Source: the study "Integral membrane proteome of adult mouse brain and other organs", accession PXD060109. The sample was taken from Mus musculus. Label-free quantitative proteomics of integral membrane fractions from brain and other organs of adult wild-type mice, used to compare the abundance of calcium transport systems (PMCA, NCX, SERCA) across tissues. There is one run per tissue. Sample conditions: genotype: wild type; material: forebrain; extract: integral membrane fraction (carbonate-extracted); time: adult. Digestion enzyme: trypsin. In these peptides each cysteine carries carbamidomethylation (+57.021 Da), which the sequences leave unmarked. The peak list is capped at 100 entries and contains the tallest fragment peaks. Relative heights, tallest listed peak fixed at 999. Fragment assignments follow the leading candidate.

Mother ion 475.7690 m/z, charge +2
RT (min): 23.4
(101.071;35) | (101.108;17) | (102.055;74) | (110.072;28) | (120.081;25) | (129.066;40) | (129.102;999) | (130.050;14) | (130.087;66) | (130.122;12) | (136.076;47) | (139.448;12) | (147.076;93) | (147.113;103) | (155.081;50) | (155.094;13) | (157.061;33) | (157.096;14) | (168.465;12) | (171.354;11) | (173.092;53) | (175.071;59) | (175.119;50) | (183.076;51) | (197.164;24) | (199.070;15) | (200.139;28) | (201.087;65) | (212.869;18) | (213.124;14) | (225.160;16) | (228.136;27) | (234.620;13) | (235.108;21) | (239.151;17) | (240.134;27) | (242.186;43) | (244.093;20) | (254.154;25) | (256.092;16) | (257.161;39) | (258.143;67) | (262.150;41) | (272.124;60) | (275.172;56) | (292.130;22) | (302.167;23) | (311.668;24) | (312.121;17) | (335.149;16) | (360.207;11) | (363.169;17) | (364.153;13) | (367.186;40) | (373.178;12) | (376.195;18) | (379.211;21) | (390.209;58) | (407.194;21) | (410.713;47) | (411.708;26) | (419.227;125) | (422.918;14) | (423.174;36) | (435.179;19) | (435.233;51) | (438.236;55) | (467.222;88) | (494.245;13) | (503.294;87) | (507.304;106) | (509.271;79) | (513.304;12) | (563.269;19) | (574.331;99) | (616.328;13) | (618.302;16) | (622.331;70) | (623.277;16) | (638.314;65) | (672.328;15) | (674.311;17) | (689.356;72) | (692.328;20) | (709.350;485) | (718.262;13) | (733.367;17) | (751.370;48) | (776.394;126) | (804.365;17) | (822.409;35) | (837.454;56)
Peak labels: 147.11 y1, 275.17 y2, 438.24 y3, 509.27 y4, 638.31 y5, 709.35 y6, 837.45 y7, 419.23 y7(2+), 242.19 b2, 513.30 b5, 129.10 y1-H2O, 130.09 y1-NH3, 257.16 y2-H2O, 258.14 y2-NH3, 692.33 y6-NH3, 410.71 y7-NH3(2+), 225.16 b2-NH3, 213.12 b4-NH3(2+), 272.12 internal AEA, 363.17 internal AYQ, 364.15 internal EAY, 101.07 imm. Q, 101.11 imm. K, 102.06 imm. E, 136.08 imm. Y
Potential peptides:
  LKAEAYQK | confident
Elemental formula: C43H71N11O13
Error: +0.2 ppm
Share of listed intensity explained: 54%
Backbone bonds with an ion: 7 of 7
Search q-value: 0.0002
Species: Mus musculus
Precursor neutral mass: 949.523 Da